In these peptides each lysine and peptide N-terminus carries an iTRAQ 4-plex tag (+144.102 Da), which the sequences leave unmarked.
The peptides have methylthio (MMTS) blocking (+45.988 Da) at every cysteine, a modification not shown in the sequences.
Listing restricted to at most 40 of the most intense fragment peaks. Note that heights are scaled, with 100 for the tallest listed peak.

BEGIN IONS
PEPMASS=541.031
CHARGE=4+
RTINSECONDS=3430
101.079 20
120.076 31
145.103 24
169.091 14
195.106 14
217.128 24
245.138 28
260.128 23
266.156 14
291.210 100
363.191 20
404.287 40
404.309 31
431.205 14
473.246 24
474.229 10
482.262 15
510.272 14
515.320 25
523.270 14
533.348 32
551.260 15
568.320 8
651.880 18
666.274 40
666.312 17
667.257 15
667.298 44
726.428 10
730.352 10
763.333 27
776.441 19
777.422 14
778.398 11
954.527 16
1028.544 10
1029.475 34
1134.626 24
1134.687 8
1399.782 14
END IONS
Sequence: DYQDPPPAPFIDGAELK
Probability: 90%
Other candidates: none
Calculated monoisotopic mass: 2160.0983 Da
Precursor neutral mass: 2160.095 Da
Stretches of unproven order: D1-Q3, P6-I11, D12-A14, E15-L16
Marked peaks: y1 = 291.210, b4 = 666.274, y3 = 533.348, b5 = 763.333, y6 = 776.441, b3 = 551.260, y8-NH3++ = 510.272, a3 = 523.270

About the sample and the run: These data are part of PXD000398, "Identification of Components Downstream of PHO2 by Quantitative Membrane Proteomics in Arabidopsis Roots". Sampled organism(s): Arabidopsis thaliana. Root membrane proteins were digested with trypsin, labelled with iTRAQ 4-plex and fractionated by SCX. LC-MS/MS ran on a Waters Q-TOF Premier (replicate 1) or an AB SCIEX TripleTOF 5600 (replicates 2 and 3). Experimental condition: material: root; fraction: SCX fraction 48. The protein sample was treated with trypsin for digestion. Acquired on TripleTOF 5600.